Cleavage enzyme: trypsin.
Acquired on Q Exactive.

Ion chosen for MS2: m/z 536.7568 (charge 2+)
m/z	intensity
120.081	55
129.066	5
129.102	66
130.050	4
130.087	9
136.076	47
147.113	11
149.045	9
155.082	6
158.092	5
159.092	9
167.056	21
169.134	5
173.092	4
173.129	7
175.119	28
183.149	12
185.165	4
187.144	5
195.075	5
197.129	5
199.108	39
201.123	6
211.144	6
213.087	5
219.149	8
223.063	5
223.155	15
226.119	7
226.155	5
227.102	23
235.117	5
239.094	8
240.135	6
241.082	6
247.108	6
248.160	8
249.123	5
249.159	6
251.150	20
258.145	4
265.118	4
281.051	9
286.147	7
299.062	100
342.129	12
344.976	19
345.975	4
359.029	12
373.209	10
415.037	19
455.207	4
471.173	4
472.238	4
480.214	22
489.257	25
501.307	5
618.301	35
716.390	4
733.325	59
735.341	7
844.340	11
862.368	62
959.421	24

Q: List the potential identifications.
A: LPEDEWQR - secure, 99%

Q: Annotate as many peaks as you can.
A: {"158.092": "y1-NH3", "159.092": "imm(W)", "175.119": "y1", "183.149": "a2", "211.144": "b2", "342.129": "int. PED", "471.173": "int. PEDE", "480.214": "y7^2", "489.257": "y3", "618.301": "y4", "733.325": "y5", "862.368": "y6", "959.421": "y7"}

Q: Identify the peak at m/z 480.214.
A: m/z 480.214 is y7^2: the last 7 residues (PEDEWQR), charge 2+.

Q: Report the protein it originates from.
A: Eukaryotic translation initiation factor 3 subunit H (AFUA_1G09970, Q4WTA6, Aspergillus fumigatus), residues 306 to 313; number of other genes with the same peptide: 3.